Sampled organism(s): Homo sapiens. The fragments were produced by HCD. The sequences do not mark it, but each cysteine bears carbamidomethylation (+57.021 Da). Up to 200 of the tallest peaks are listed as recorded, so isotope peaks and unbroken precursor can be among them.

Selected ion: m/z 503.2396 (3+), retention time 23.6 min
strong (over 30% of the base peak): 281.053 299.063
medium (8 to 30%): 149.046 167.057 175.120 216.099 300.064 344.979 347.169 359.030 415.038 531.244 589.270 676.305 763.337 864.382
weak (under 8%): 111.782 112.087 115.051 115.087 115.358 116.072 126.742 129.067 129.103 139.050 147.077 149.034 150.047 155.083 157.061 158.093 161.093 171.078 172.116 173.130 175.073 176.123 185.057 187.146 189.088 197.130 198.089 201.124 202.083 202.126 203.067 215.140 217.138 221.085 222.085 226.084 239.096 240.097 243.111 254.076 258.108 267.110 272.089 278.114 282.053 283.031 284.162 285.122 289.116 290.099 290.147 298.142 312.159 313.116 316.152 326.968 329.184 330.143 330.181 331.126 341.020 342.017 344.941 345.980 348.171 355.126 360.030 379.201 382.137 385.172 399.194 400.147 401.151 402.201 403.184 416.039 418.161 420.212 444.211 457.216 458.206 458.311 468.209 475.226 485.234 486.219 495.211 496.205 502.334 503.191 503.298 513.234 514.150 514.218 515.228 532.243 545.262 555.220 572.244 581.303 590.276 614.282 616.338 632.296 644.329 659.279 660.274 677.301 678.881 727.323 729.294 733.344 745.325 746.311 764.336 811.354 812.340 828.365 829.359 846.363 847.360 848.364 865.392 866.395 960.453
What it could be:
  ISDSQITSSNQGDR, firm
Elemental formula: C58H98N20O27 | Calculated monoisotopic mass: 1506.6910 Da | Matched intensity: 33% | From protein: Neuropilin-1 (NRP1, O14786) | Position in protein: 442-455 | Neutral mass: 1506.697 Da
Assignments:
immonium R-NH3 112.087
y1-NH3 158.093
a2 173.130
y1 175.120
y1 isotope 176.123
b2 201.124
b2 isotope 202.126
int. SDS-H2O 272.089
int. SSN 289.116
int. SDS 290.099
y2 290.147
b3-H2O 298.142
int. DSQ-H2O 313.116
b3 316.152
int. SQI 329.184
y3-NH3 330.143
int. DSQ 331.126
y3 347.169
y3 isotope 348.171
b4-H2O 385.172
b4 403.184
int. SDSQ 418.161
int. DSQI 444.211
y4-H2O 457.216
y4-NH3 458.206
y4 475.226
b5-H2O 513.234
b5-NH3 514.218
b5 531.244
b5 isotope 532.243
y5-NH3 572.244
y5 589.270
y5 isotope 590.276
b6 644.329
y6-NH3 659.279
y6 676.305
y7-H2O 745.325
y7-NH3 746.311
y7 763.337
y7 isotope 764.336
y8-NH3 847.360
y8-NH3 isotope 848.364
y8 864.382
y8 isotope 865.392
y8 2nd isotope 866.395